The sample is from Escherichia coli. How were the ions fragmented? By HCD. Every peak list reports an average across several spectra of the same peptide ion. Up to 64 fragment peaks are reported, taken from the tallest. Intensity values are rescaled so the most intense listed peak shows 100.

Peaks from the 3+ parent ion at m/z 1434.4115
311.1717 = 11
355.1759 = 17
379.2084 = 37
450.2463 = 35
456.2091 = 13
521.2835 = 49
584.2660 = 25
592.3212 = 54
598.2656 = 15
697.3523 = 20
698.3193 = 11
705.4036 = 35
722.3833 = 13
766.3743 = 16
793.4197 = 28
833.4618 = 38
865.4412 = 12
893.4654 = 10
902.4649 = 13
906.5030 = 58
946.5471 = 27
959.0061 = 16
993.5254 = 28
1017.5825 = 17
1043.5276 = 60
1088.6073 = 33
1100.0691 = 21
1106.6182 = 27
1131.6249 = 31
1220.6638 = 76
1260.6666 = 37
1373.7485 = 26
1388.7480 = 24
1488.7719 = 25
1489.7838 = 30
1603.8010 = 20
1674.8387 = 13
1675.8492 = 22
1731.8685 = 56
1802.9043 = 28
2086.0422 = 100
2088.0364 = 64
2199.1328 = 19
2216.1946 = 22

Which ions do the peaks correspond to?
{"y(3)": 379.2084, "y(4)": 450.2463, "y(5)": 521.2835, "y(6)": 592.3212, "y(7)": 705.4036, "y(8)": 833.4618, "y(9)": 946.5471, "y(10)": 1017.5825, "y(11)": 1131.6249, "y(12)": 1260.6666, "y(13)": 1373.7485, "y(14)": 1488.7719, "y(15)": 1603.8010, "y(16)": 1674.8387, "y(17)": 1731.8685, "y(18)": 1802.9043, "y(20)": 2086.0422, "y(20)++": 1043.5276, "y(21)": 2199.1328, "y(21)++": 1100.0691, "b(7)": 722.3833, "b(8)": 793.4197, "b(9)": 906.5030, "b(10)": 993.5254, "b(11)": 1106.6182, "b(12)": 1220.6638, "b(14)": 1388.7480, "b(15)": 1489.7838, "b(17)": 1675.8492, "b(18)++": 902.4649, "b(19)++": 959.0061, "b(22)": 2216.1946, "b(11)-H2O": 1088.6073, "b(18)-H2O++": 893.4654, "int(PWA)": 355.1759, "int(PATGE)": 456.2091, "int(PATGEQ)": 584.2660, "int(PWAGAD)": 598.2656}

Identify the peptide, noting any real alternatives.
TITPATHAISINPATGEQLSVLPWAGADDIENALQLAAAGFR
Probability: 99%

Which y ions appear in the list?
y3, y4, y5, y6, y7, y8, y9, y10, y11, y12, y13, y14, y15, y16, y17, y18, y20 and y21.

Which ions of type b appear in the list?
b7, b8, b9, b10, b11, b12, b14, b15, b17, b18, b19 and b22.

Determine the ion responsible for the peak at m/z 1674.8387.
You are looking at y(16) at m/z 1674.8387, which corresponds to the last 16 residues (ADDIENALQLAAAGFR), charge 1+.

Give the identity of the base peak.
m/z 2086.0422 is labelled y(20), which refers to the last 20 residues (PWAGADDIENALQLAAAGFR), charge 1+.